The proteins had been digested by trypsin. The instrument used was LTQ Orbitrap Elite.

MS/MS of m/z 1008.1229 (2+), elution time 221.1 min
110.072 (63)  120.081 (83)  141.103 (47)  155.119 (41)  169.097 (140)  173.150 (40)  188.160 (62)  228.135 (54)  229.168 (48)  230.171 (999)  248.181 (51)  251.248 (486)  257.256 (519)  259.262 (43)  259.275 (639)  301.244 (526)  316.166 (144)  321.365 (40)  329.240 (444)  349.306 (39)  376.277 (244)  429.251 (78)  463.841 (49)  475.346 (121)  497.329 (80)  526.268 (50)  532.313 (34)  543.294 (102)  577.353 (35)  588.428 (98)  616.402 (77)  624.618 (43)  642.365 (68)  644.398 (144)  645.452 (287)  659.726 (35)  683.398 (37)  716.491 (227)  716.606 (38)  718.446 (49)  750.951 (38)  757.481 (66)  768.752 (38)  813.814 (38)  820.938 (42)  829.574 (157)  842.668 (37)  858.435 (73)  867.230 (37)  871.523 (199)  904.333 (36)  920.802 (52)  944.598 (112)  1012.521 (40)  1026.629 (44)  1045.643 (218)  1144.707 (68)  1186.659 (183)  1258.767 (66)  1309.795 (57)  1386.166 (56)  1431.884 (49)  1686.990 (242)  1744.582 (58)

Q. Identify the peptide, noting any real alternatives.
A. [TMT6plex]-VPAFLNVTDIAGLVK[TMT6plex] [99%]

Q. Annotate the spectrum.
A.
376.277: y1
475.346: y2
588.428: y3
645.452: y4
716.491: y5
829.574: y6
944.598: y7
1045.643: y8
1144.707: y9
1258.767: y10
1686.990: y14
329.240: b1
497.329: b3
644.398: b4
757.481: b5
871.523: b6
1186.659: b9
750.951: y12-H2O++
301.244: a1
616.402: a4
141.103: int(PA-CO)
169.097: int(PA)
228.135: int(LN)
316.166: int(PAF)
429.251: int(PAFL)
543.294: int(PAFLN)
642.365: int(PAFLNV)
120.081: imm(F)
230.171: intact tag

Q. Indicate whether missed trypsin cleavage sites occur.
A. No, none.

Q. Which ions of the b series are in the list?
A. b1, b3, b4, b5, b6 and b9.

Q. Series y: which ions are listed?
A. y1, y2, y3, y4, y5, y6, y7, y8, y9, y10 and y14.